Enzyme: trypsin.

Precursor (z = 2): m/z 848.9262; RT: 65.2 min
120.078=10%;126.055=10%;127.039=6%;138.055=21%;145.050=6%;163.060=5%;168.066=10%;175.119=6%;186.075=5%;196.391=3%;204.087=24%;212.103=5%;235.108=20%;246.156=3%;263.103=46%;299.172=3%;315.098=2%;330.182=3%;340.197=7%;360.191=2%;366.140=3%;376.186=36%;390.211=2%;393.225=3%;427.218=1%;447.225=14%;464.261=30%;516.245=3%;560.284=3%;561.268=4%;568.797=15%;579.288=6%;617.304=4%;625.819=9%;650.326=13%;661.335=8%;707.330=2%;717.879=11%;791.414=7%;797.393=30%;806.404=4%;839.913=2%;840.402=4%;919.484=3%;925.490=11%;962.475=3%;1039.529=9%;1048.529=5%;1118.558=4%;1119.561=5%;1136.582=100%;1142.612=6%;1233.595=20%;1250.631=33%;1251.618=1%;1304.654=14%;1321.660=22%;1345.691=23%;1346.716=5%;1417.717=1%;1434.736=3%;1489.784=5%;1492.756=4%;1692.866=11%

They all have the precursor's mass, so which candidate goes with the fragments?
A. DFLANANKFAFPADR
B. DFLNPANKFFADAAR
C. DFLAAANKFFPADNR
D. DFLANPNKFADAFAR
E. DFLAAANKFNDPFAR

D

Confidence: confident
Peak annotations: 175.119 [y1], 246.156 [y2], 393.225 [y3], 464.261 [y4], 579.288 [y5], 650.326 [y6], 797.393 [y7], 925.490 [y8], 1039.529 [y9], 1136.582 [y10], 568.797 [y10(2+)], 1250.631 [y11], 625.819 [y11(2+)], 1321.660 [y12], 661.335 [y12(2+)], 1434.736 [y13], 717.879 [y13(2+)], 791.414 [y14(2+)], 263.103 [b2], 376.186 [b3], 447.225 [b4], 561.268 [b5], 1118.558 [b10], 1233.595 [b11], 617.304 [b11(2+)], 1119.561 [y10-17], 560.284 [y10-17(2+)], 1304.654 [y12-17], 1417.717 [y13-17], 235.108 [a2], 839.913 [precursor-18(2+)], 840.402 [precursor-17(2+)], 212.103 [int NP], 299.172 [int LAN], 340.197 [int PNK], 390.211 [int NKF], 120.078 [immonium F]